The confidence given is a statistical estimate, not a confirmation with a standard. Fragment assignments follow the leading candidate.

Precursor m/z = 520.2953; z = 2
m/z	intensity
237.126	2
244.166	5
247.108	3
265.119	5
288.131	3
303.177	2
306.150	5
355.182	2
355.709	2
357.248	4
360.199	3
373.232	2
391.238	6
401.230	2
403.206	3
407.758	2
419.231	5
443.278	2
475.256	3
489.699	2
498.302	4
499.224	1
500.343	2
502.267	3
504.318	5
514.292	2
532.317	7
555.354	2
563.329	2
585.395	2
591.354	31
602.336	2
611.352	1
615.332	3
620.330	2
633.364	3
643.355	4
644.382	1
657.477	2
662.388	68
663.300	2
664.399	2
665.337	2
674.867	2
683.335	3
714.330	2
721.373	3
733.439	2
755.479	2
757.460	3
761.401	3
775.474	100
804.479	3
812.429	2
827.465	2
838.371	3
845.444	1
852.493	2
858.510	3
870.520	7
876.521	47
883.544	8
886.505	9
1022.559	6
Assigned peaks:
m/z 244.166: y2
m/z 357.248: y3
m/z 504.318: y4
m/z 591.354: y5
m/z 662.388: y6
m/z 775.474: y7
m/z 876.521: y8
m/z 265.119: b2
m/z 683.335: b6
m/z 644.382: y6-H2O
m/z 757.460: y7-H2O
m/z 858.510: y8-H2O
m/z 247.108: b2-H2O
m/z 665.337: b6-H2O
m/z 237.126: a2
m/z 419.231: internal IASF
Possible peptides:
#1 YTIASFLPK (0.99)
Modifications: none
Formula: C51H78N10O13
Bond coverage: 7 of 8
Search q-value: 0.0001

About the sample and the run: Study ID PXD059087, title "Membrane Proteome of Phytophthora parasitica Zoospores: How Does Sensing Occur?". The specimen is from Phytophthora nicotianae. Sample details: material: zoospore flagella membrane fraction; time: zoospore stage; medium: V8 liquid medium, then 2% water agar for 7 days, zoospores released in water; extract: membrane-enriched (Mem-PER), SDS-PAGE gel band in-gel tryptic digest. enzyme=trypsin. The instrument in this experiment was timsTOF Pro.